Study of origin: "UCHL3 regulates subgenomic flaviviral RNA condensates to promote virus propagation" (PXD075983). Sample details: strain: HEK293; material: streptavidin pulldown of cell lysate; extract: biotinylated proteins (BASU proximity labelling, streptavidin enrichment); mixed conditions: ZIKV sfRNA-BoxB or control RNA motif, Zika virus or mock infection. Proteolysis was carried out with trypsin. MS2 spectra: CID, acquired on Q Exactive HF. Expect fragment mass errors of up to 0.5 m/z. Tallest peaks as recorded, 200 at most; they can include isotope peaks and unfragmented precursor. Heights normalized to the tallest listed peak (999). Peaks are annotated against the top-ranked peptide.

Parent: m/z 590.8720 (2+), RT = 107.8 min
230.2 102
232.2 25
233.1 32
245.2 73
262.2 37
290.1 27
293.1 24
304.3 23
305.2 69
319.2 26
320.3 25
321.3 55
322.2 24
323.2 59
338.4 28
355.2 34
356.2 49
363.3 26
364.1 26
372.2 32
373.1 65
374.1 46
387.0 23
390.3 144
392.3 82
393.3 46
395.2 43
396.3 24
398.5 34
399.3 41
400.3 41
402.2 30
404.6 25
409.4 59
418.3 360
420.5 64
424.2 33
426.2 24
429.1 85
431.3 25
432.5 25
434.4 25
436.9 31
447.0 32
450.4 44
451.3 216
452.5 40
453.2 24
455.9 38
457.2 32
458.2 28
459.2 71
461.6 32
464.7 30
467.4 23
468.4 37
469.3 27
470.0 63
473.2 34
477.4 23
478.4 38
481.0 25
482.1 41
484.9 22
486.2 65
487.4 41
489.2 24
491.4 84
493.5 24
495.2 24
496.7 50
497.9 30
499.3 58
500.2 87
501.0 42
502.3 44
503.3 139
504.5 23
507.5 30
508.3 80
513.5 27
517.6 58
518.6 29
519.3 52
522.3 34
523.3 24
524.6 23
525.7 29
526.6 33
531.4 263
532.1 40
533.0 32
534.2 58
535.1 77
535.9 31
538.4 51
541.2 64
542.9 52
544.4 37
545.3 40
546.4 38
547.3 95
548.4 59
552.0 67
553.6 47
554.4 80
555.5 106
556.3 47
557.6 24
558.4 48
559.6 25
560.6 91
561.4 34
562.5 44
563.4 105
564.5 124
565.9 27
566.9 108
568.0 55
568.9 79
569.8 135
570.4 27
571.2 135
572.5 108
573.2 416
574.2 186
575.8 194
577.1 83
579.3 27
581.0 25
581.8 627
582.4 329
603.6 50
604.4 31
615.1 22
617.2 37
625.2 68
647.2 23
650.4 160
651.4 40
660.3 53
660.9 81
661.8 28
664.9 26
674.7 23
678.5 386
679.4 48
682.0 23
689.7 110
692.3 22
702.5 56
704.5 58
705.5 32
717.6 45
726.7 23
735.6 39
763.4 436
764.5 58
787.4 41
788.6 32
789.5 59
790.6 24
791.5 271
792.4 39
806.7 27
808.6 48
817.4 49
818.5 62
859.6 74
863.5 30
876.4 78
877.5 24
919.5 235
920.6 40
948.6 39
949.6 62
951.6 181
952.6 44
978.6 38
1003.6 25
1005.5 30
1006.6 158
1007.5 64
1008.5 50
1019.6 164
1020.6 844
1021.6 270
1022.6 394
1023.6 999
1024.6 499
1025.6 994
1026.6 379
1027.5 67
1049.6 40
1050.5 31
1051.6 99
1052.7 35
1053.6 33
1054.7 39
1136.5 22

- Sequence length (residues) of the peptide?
  Residue count: 7.

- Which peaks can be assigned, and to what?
    262.2 y2
  390.3 a1
  418.3 b1
  503.3 y4
  531.4 b2
  581.8 precursor-H2O++
  650.4 a3 or y5
  678.5 b3
  679.4 b3 isotope
  763.4 y6
  764.5 y6 isotope
  791.5 b4
  792.4 b4 isotope
  919.5 b5
  920.6 b5 isotope
  1006.6 b6
  1007.5 b6 isotope

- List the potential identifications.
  {"[TMTpro]-LLFLQSR": 0.99}

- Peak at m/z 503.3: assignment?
  m/z 503.3 = y4; the last 4 residues (LQSR), charge 1+.

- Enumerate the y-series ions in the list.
  y2, y4 and y6.

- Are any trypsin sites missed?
  There are none.